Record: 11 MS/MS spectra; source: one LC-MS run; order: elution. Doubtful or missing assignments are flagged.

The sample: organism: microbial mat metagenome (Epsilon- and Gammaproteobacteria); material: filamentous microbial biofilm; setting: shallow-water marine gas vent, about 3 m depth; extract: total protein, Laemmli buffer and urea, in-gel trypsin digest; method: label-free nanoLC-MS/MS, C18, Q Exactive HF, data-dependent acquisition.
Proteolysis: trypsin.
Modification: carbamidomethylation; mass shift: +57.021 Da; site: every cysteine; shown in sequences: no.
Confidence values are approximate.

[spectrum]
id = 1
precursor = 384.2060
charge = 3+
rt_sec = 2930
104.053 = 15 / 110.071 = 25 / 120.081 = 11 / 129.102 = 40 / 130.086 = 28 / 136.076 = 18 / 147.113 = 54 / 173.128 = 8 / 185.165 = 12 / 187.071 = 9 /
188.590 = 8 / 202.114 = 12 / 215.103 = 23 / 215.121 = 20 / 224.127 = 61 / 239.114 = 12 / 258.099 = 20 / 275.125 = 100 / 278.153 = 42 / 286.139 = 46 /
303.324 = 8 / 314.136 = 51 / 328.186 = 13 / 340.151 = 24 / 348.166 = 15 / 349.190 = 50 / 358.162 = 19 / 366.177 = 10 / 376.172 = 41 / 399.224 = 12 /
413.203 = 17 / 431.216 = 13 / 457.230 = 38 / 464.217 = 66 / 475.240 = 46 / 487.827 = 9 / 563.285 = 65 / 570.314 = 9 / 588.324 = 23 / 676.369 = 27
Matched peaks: 275.125 -> b2 | 464.217 -> y4 | 563.285 -> y5 | 147.113 -> y1 | 349.190 -> y3 | 475.240 -> b4 | 286.139 -> int(VS[+27.9949]A) | 278.153 -> y2 | 376.172 -> b3 | 129.102 -> y1-H2O | 457.230 -> b4-H2O | 130.086 -> y1-NH3 | 676.369 -> y6 | 110.071 -> Imm-H | 588.324 -> b5 | 215.103 -> int(VS[+27.9949]) | 358.162 -> b3-H2O | 104.053 -> Imm-M | 328.186 -> int(IVS[+27.9949]) | 399.224 -> int(IVS[+27.9949]A) | 239.114 -> int(HT) | 570.314 -> b5-H2O | 187.071 -> int(S[+27.9949]A) | 188.590 -> b3²⁺
Leading candidate: HHTVIVS[+27.9949]AMK
Confidence: good
Next best: none in contention
Chemical formula: C50H83N15O14S

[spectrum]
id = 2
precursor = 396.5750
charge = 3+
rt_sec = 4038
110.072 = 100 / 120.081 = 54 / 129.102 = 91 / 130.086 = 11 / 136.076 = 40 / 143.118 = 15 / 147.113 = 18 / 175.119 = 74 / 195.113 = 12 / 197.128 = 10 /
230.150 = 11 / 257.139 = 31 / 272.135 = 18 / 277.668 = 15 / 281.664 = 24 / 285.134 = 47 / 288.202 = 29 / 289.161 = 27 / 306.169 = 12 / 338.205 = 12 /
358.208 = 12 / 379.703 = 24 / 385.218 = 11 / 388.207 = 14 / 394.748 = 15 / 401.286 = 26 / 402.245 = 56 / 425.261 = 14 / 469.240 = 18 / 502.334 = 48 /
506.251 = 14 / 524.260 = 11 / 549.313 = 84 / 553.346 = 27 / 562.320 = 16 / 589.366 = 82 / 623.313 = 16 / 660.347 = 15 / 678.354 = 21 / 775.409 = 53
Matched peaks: 110.072 -> Imm-H | 175.119 -> y1 | 281.664 -> y4²⁺ | 562.320 -> y4 | 394.748 -> y6²⁺ | 425.261 -> y3 | 388.207 -> int(HIH) | 338.205 -> y5²⁺
Leading candidate: KN[+0.9840]GVLLHIHR
Confidence: fair
Next best: KNGVLLHIHR selected as M+1 [speculative]
The extra dalton could be deamidation or an isotope peak.

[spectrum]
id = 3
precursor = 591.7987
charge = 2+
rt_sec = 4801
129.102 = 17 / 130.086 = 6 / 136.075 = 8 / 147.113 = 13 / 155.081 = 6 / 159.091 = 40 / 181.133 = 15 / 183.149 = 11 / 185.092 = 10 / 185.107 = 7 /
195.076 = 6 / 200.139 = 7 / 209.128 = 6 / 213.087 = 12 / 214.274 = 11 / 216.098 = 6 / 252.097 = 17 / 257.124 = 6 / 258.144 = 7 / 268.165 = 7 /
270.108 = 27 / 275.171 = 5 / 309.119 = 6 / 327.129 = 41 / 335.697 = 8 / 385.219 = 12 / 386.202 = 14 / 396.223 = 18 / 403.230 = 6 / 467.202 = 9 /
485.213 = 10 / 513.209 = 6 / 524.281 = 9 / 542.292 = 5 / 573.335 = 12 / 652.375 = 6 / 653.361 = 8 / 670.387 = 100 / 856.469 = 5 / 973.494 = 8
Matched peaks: 670.387 -> y6 | 327.129 -> b4 | 159.091 -> Imm-W | 270.108 -> b3 | 396.223 -> int(PGIQ) | 129.102 -> y1-H2O | 252.097 -> b3-H2O | 386.202 -> y3-NH3 | 147.113 -> y1 | 213.087 -> b2 | 573.335 -> y5 | 385.219 -> y3-H2O | 485.213 -> a5 | 185.092 -> a2 | 524.281 -> int(PGIQQ) | 653.361 -> y6-NH3 | 335.697 -> y6²⁺ | 258.144 -> y2-NH3 | 268.165 -> int(PGI) | 130.086 -> y1-NH3 | 257.124 -> int(QQ) | 403.230 -> y3 | 513.209 -> b5 | 309.119 -> b4-H2O | 195.076 -> b2-H2O | 155.081 -> int(PG) | 856.469 -> y7 | 275.171 -> y2
Leading candidate: [+26.0157]-EGGGWPGIQQK
Confidence: good
Next best: none in contention

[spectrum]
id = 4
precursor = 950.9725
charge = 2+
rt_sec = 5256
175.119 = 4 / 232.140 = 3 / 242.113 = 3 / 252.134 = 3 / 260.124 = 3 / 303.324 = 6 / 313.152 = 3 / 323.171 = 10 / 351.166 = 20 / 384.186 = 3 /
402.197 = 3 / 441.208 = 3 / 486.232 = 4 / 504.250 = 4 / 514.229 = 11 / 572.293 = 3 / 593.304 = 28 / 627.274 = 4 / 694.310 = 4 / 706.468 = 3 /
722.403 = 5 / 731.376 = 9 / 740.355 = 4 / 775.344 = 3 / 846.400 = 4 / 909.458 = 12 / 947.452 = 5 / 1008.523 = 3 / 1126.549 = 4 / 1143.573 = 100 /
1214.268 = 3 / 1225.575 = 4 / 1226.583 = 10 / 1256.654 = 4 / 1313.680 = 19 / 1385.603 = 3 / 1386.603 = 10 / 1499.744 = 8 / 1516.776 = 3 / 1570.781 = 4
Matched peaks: 1143.573 -> y11 | 1313.680 -> y13 | 731.376 -> y7 | 1499.744 -> y15 | 947.452 -> y9 | 627.274 -> b8-H2O | 504.250 -> y5 | 740.355 -> b9-H2O | 1570.781 -> y16 | 175.119 -> y1 | 846.400 -> y8 | 1256.654 -> y12 | 1126.549 -> y11-NH3 | 384.186 -> b5-H2O | 313.152 -> b4-H2O | 402.197 -> b5 | 232.140 -> y2 | 242.113 -> b3-H2O | 441.208 -> b6-H2O | 260.124 -> b3 | 572.293 -> y11²⁺
Leading candidate: SATAAGEGLPVTN[+0.9840]NINTGGR
Confidence: good
Next best: none in contention
Chemical formula: C77H129N25O31

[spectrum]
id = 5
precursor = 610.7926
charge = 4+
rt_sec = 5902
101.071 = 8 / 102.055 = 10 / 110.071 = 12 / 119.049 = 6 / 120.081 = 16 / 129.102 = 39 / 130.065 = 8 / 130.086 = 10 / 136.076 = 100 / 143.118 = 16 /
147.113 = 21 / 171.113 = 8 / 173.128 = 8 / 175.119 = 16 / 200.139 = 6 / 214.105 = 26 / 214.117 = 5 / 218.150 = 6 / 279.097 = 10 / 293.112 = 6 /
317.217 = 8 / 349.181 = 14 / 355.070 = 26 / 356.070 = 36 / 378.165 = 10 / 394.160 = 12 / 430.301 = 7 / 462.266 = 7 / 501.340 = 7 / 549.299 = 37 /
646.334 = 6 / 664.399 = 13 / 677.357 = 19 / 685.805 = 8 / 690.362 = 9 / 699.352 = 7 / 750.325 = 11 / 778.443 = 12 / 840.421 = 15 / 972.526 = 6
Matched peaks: 136.076 -> Imm-Y | 129.102 -> y1-H2O | 147.113 -> y1 | 664.399 -> y6 | 778.443 -> y7 | 110.071 -> Imm-H | 750.325 -> b14²⁺ | 130.086 -> y1-NH3 | 102.055 -> Imm-E | 317.217 -> y3 | 685.805 -> b13²⁺ | 501.340 -> y5 | 430.301 -> y4
Leading candidate: IKIEGHCDASGSDEYNYALGLK
Confidence: fair
Next best: VKIEGHCDASGSD[+14.0157]EYNYALGLK [speculative]; VKIEGHCD[+14.0157]ASGSDEYNYALGLK [speculative]

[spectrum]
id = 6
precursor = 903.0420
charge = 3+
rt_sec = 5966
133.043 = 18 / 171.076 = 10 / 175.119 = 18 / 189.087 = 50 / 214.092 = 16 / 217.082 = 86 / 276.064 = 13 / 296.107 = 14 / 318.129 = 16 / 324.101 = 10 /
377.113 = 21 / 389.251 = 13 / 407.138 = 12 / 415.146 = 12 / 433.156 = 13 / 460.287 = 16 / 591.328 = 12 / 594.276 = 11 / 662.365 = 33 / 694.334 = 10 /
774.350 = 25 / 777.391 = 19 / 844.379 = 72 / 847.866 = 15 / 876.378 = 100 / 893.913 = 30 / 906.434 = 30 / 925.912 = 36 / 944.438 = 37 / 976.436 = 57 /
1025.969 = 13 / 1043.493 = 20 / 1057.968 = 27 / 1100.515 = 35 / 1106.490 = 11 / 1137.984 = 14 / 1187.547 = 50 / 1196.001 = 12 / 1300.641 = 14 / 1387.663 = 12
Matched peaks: no ion series assigned
Leading candidate: unassigned

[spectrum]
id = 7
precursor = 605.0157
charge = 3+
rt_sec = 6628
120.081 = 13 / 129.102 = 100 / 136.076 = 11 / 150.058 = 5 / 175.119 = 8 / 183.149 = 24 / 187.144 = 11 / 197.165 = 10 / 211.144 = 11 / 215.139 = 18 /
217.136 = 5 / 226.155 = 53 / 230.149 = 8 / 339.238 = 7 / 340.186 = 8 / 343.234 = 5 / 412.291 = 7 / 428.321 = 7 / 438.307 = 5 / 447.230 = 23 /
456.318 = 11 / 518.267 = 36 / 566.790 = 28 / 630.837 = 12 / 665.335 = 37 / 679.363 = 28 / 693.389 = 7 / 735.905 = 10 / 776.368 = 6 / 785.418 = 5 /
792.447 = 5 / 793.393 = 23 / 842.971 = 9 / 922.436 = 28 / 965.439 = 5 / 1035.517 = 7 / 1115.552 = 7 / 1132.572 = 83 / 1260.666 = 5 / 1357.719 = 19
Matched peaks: no ion series assigned
Leading candidate: unidentified

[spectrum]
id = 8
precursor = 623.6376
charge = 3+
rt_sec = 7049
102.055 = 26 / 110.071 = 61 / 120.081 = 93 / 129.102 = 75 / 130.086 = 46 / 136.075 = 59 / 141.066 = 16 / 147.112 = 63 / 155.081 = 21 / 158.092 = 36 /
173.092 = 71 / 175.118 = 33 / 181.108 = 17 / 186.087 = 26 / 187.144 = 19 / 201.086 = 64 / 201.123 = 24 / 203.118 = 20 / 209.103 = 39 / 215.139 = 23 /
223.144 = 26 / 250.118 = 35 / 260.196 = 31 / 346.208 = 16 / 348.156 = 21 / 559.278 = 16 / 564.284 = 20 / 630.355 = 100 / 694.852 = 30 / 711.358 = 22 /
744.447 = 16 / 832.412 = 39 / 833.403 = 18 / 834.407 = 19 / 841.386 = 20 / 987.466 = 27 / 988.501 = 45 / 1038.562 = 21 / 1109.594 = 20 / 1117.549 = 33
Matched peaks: 630.355 -> y5 | 120.081 -> Imm-F | 173.092 -> a2 | 201.086 -> b2 | 988.501 -> y9 | 832.412 -> y7 | 158.092 -> y1-NH3 | 175.118 -> y1 | 1117.549 -> y10 | 102.055 -> Imm-E | 348.156 -> b3 | 559.278 -> y10²⁺
Leading candidate: AEFM[+15.9949]AALEGVSDPETKR selected as M+2
Confidence: good
Next best: none in contention
Chemical formula: C79H127N21O29S

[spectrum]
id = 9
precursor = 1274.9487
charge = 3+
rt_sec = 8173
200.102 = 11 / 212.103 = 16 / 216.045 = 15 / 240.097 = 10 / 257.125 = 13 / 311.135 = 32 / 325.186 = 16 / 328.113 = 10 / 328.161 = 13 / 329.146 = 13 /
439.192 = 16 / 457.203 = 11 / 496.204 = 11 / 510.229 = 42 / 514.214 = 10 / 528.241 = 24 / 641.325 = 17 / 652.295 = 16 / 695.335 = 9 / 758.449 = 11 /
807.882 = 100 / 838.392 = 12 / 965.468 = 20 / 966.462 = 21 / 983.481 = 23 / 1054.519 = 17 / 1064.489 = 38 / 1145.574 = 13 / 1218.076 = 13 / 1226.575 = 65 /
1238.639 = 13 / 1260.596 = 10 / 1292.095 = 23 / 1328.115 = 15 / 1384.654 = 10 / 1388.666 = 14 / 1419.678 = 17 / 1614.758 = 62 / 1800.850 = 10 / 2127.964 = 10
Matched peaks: no ion series assigned
Leading candidate: none found

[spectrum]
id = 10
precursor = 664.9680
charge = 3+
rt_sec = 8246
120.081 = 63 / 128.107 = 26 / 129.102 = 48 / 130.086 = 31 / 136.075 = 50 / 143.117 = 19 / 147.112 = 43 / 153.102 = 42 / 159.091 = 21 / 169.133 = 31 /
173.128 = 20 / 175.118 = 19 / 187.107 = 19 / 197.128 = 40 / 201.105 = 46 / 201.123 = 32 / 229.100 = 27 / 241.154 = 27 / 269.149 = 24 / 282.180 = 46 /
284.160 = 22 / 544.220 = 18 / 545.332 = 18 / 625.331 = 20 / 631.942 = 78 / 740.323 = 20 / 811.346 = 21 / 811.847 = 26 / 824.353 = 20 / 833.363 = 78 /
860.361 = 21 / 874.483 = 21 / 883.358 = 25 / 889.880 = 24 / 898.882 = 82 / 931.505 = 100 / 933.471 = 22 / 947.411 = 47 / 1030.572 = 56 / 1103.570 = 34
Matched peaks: 898.882 -> y15²⁺ | 631.942 -> y16³⁺ | 833.363 -> y14²⁺ | 136.075 -> Imm-Y | 129.102 -> y1-H2O | 947.411 -> y16²⁺ | 147.112 -> y1 | 197.128 -> b2 | 169.133 -> a2 | 130.086 -> y1-NH3 | 889.880 -> y15-H2O²⁺ | 159.091 -> Imm-W | 740.323 -> y13²⁺ | 824.353 -> y7-NH3
Leading candidate: VPMWELAVTSGCQYSVK plus a calcium ion in place of two protons (+37.947 Da), site not determined
Confidence: tentative
Next best: none in contention

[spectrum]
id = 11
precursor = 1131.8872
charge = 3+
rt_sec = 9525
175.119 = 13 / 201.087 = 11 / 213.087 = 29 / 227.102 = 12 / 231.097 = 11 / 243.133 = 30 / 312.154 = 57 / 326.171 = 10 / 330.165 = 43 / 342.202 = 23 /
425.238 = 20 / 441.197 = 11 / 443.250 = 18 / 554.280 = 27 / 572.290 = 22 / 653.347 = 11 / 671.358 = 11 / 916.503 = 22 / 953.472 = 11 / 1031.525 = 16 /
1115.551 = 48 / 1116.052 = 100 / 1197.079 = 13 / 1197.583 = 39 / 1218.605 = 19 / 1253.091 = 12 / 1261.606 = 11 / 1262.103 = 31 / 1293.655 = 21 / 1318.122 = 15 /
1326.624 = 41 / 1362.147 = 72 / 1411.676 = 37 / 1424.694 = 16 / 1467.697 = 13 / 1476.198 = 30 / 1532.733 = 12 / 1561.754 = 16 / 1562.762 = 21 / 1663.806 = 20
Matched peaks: 1116.052 -> y19²⁺ M+1 | 312.154 -> b3-H2O | 1115.551 -> y19²⁺ | 330.165 -> b3 | 1197.583 -> y20²⁺ M+1 | 1262.103 -> y21²⁺ M+1 | 243.133 -> int(IE) | 213.087 -> b2-H2O | 554.280 -> b5-H2O | 342.202 -> int(VIE) | 916.503 -> y8 | 572.290 -> b5 | 1293.655 -> y11 | 1562.762 -> y13 M+1 | 425.238 -> b4-H2O | 443.250 -> b4 | 1424.694 -> y12 | 1561.754 -> y13 | 1031.525 -> y9 | 175.119 -> y1 | 1197.079 -> y20²⁺ | 227.102 -> int(PE) | 1253.091 -> y21-NH3²⁺ | 201.087 -> int(AE) | 231.097 -> b2 | 1261.606 -> y21²⁺ | 671.358 -> b6 | 653.347 -> b6-H2O | 326.171 -> int(PEV)
Leading candidate: ETVIEVAEEYPEVELTHMYVDNAAMQLIR selected as M+1
Confidence: firm
Next best: none in contention
Chemical formula: C149H234N36O50S2